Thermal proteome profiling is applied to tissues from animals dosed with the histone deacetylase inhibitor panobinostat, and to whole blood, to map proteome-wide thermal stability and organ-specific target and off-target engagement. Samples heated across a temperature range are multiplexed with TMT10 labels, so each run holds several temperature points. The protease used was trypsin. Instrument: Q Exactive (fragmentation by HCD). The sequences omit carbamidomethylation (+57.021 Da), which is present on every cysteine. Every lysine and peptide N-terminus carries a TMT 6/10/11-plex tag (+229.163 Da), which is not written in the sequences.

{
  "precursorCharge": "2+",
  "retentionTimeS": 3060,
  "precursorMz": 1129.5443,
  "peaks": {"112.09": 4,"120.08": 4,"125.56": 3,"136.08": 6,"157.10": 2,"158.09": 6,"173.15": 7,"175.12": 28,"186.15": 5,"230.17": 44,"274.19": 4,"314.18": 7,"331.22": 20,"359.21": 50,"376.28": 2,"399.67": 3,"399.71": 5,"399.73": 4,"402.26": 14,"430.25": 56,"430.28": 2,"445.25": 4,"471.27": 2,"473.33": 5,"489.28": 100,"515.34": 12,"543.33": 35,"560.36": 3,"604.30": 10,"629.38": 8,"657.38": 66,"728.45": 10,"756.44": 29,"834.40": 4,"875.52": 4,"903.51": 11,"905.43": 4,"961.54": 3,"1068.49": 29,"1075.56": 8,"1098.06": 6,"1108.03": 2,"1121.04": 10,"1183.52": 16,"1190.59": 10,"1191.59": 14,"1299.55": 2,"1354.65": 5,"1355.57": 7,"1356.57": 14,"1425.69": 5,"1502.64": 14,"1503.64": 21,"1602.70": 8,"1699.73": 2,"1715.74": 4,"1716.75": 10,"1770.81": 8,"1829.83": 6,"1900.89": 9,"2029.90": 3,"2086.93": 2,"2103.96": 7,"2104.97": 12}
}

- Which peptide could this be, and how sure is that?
  EALNVFGDDYATEDGTGVR
Estimated confidence: 99%
Also possible: none found

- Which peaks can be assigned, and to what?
  y1	175.12
y2	274.19
y5	489.28
y6	604.30
y8	834.40
y9	905.43
y10	1068.49
y11	1183.52
y13	1355.57
y14	1502.64
y16	1715.74
b1	359.21
b2	430.25
b3	543.33
b4	657.38
b5	756.44
b6	903.51
b8	1075.56
b9	1190.59
y1-NH3	158.09
y3-NH3	314.18
y5-H2O	471.27
a1	331.22
a2	402.26
a3	515.34
a4	629.38
a5	728.45
a6	875.52
int(GV)	157.10
R-NH3 immonium	112.09
F immonium	120.08
Y immonium	136.08
whole tag	230.17
b9 iso1	1191.59
y14 iso1	1503.64

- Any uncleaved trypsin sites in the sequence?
  None were missed.

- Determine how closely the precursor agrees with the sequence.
  Computed m/z 1129.5424, giving +1.7 ppm error.

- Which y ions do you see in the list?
  y1, y2, y5, y6, y8, y9, y10, y11, y13, y14 and y16.

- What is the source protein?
  UDP-glucose 4-epimerase (Gale, P18645), residues 220 to 238.